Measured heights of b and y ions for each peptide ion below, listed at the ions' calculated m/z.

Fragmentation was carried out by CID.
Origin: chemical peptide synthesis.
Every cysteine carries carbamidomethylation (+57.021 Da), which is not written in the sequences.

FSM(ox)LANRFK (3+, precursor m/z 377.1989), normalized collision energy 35
836.41[7] b7
748.45[24] y6
680.31[1] b6
635.36[44] y5
566.26[11] b5
564.33[57] y4
495.23[43] b4
492.24[858] b8^2
491.76[999] y8^2
450.28[37] y3
448.24[555] y7^2
418.71[224] b7^2
382.14[11] b3
318.18[55] y5^2
294.18[19] y2
282.67[23] y4^2
235.11[127] b2
225.64[5] y3^2
147.11[23] y1

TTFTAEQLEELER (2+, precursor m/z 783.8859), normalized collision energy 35
1392.65[204] b12
1364.67[173] y11
1263.61[143] b11
1217.60[438] y10
1150.53[165] b10
1116.55[490] y9
1045.52[875] y8
1021.48[267] b9
916.47[557] y7
892.44[323] b8
788.41[165] y6
733.36[28] y12^2
682.84[999] y11^2
675.33[748] y5
651.30[147] b6
609.30[28] y10^2
558.78[10] y9^2
546.29[588] y4
523.26[21] y8^2
522.26[110] b5
458.74[10] y7^2
451.22[91] b4
417.25[259] y3
394.71[2] y6^2
350.17[18] b3
304.16[182] y2

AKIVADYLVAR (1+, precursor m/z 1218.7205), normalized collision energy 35
1147.68[11] y10
1044.61[120] b10
1019.59[41] y9
973.57[142] b9
906.50[28] y8
874.50[107] b8
807.44[16] y7
761.42[59] b7
736.40[53] y6
621.37[999] y5
598.36[25] b6
483.33[25] b5
458.31[17] y4
412.29[13] b4
345.22[3] y3

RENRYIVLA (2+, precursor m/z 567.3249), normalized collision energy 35
1044.59[6] b8
977.54[125] y8
931.51[64] b7
848.50[328] y7
832.44[44] b6
734.46[49] y6
719.36[10] b5
578.35[5] y5
556.30[122] b4
522.80[999] b8^2
489.27[32] y8^2
466.26[950] b7^2
424.75[3] y7^2
416.72[273] b6^2
415.29[5] y4
400.19[70] b3
360.18[163] b5^2
302.21[24] y3
286.15[214] b2
278.65[185] b4^2
203.14[97] y2

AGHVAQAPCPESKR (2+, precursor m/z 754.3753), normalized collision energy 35
1333.63[57] b13
1242.63[86] y11
1205.54[14] b12
1143.56[531] y10
1118.50[78] b11
1072.52[304] y9
944.46[428] y8
892.41[87] b9
873.42[999] y7
776.37[25] y6
732.38[59] b8
718.86[50] y13^2
690.35[265] y12^2
667.32[7] b13^2
635.33[579] b7
621.82[52] y11^2
616.34[131] y5
603.27[5] b12^2
572.28[24] y10^2
564.29[258] b6
519.29[31] y4
495.23[26] b10^2
437.22[40] y7^2
436.23[209] b5
390.25[86] y3
365.19[136] b4
318.17[2] b7^2
303.21[15] y2
266.12[174] b3

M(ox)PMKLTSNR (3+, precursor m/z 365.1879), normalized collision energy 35
849.46[1] y7
805.39[1] b7
718.42[15] y6
718.36[15] b6
617.31[11] b5
590.33[46] y5
504.23[50] b4
477.24[124] y4
473.76[515] y8^2
460.22[111] b8^2
425.23[126] y7^2
403.20[15] b7^2
376.19[189] y3
376.14[189] b3
359.71[999] y6^2
359.68[999] b6^2
309.16[31] b5^2
295.67[107] y5^2
289.16[37] y2
252.62[6] b4^2
245.10[29] b2
239.12[44] y4^2
188.60[23] y3^2
175.12[78] y1
145.08[3] y2^2

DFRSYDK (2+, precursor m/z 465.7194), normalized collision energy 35
784.33[229] b6
669.30[118] b5
668.34[16] y5
512.24[15] y4
506.24[7] b4
425.20[5] y3
419.20[17] b3
408.21[999] y6^2
392.67[4] b6^2
335.15[7] b5^2
334.67[7] y5^2
263.10[5] b2
262.14[19] y2
147.11[40] y1